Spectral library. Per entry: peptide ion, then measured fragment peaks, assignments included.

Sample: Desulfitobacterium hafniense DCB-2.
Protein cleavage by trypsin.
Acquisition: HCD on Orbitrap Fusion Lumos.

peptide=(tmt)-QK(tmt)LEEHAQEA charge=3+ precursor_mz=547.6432
101.072 / 6.5 immonium Q; 110.072 / 49.5 immonium H; 178.251 / 5.0; 183.078 / 4.9; 200.104 / 5.9 internal-AQ;
201.088 / 14.7 y2-H2O+; 230.172 / 9.1 cleaved tag; 241.084 / 9.7; 312.121 / 4.5; 329.148 / 11.7 y3-H2O+;
358.250 / 7.3 b2++; 399.248 / 15.3; 399.582 / 23.0; 408.580 / 29.7; 408.914 / 39.3;
414.792 / 8.1 b3++; 423.262 / 5.1; 432.259 / 5.5; 432.593 / 8.9; 437.934 / 8.5;
438.269 / 16.7; 465.317 / 7.0; 474.945 / 4.4; 475.279 / 12.2; 479.314 / 36.2 b4++;
503.288 / 4.9; 518.294 / 5.2; 529.838 / 30.1; 542.302 / 4.8; 543.334 / 5.6;
543.836 / 100.0 b5++; 598.368 / 28.0; 612.366 / 34.6 b6++; 612.867 / 43.3 b6++ 13C; 634.389 / 5.2;
647.884 / 14.0 b7++; 648.386 / 20.1 b7++ 13C; 712.416 / 4.2; 1038.599 / 4.1; 1086.664 / 10.3 b5+
Est. probability: 98%